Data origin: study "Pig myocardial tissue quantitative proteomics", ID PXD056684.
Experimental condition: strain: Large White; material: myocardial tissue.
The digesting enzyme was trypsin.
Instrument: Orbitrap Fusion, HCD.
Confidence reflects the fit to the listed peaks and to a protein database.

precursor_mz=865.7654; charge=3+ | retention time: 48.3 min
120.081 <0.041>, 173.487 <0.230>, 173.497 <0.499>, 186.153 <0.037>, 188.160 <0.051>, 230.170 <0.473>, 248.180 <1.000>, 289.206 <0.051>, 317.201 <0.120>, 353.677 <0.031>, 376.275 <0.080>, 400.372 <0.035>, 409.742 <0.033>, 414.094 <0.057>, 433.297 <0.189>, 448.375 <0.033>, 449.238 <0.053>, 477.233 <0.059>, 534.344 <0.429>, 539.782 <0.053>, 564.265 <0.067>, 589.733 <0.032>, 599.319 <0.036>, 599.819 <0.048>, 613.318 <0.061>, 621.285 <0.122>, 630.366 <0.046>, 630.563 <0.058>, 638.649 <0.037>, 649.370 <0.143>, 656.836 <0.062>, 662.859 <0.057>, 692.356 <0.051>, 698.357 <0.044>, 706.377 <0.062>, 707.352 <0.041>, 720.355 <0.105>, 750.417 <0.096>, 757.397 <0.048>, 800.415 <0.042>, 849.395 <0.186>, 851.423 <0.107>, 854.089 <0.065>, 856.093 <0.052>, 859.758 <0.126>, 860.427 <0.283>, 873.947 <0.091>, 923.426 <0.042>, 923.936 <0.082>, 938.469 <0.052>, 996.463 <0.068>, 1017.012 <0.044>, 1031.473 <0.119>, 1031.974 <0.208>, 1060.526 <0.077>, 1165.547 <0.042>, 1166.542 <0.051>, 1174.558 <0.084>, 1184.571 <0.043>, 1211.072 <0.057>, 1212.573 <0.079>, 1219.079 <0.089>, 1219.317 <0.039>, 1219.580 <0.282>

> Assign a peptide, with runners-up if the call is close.
TK(tmt)SC(cam)SGVEFSTSGSSNTDTGK(tmt)
Certainty: very likely, 90%

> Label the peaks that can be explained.
376.275 -> y1 +K(tmt) | 433.297 -> y2 +G | 534.344 -> y3 +T | 649.370 -> y4 +D | 750.417 -> y5 +T | 706.377 -> b4 | 539.782 -> b8^2 | 613.318 -> b9^2 +F | 656.836 -> b10^2 +S | 707.352 -> b11^2 +T | 923.426 -> b16^2 | 1031.473 -> b18^2 +TD | 1165.547 -> y10-17 | 1060.526 -> b8-18 | 859.758 -> parent-18^3 | 692.356 -> internal-K(tmt)SC(cam)S | 120.081 -> F immonium | 230.170 -> whole tag | 1031.974 -> b18^2 iso1 | 1166.542 -> y10-17 iso1

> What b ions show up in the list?
b4, b8, b9, b10, b11, b16 and b18.

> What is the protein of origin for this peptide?
Non-selective voltage-gated ion channel VDAC2 (VDAC2, Q9MZ15), residues 44 to 64; number of other genes with the same peptide: 1.